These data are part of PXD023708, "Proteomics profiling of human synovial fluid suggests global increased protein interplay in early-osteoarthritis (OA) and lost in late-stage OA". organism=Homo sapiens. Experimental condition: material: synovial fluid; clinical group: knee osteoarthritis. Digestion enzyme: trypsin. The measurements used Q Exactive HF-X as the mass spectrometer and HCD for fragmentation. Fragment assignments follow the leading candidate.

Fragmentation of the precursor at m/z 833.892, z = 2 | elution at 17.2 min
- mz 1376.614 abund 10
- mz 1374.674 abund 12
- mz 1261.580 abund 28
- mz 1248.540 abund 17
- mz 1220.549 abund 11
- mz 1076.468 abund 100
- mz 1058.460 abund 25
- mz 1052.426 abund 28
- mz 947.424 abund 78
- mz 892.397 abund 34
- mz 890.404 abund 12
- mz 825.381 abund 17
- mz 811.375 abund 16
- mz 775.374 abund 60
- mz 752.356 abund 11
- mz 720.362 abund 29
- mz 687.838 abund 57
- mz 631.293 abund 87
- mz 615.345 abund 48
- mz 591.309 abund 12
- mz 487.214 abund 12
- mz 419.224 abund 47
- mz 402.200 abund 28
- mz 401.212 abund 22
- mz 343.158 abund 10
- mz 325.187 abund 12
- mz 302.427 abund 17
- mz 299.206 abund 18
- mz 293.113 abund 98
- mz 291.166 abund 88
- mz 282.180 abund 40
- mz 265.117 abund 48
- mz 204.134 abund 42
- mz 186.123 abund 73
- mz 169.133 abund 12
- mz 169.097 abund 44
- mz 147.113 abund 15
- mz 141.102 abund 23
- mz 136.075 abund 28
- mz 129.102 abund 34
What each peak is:
ion	m/z
y1-H2O	129.102
immonium Y	136.075
y1	147.113
y2-H2O	186.123
y2	204.134
a2	265.117
y3	291.166
b2	293.113
internal IK(+57.02)	299.206
internal PVQ	325.187
y4-H2O	401.212
y4-NH3	402.200
y4	419.224
internal K(+57.02)EGD	487.214
b4	591.309
y6	615.345
y11²⁺	631.293
y12²⁺	687.838
b5	720.362
y13²⁺	752.356
y7	775.374
precursor-NH3²⁺	825.381
y8	890.404
b7	892.397
y9	947.424
b8	1052.426
y10-H2O	1058.460
y10	1076.468
b10	1248.540
y11	1261.580
y12	1374.674
b11	1376.614
Candidates, best first:
1. YEIK(+57.02)EGDC(+57.02)PVQSGK (fairly high, 90%)
Modifications: carbamidomethylation on K4 and carbamidomethylation on C8 | Calculated mass: 1665.7668 Da | Intensity explained: 88% | Cleavages seen: 12 of 13 | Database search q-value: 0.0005 | Protein: Kininogen-1 (KNG1, P01042) | Location: 76-89 | Protein's organism: Homo sapiens | Precursor neutral mass: 1665.769 Da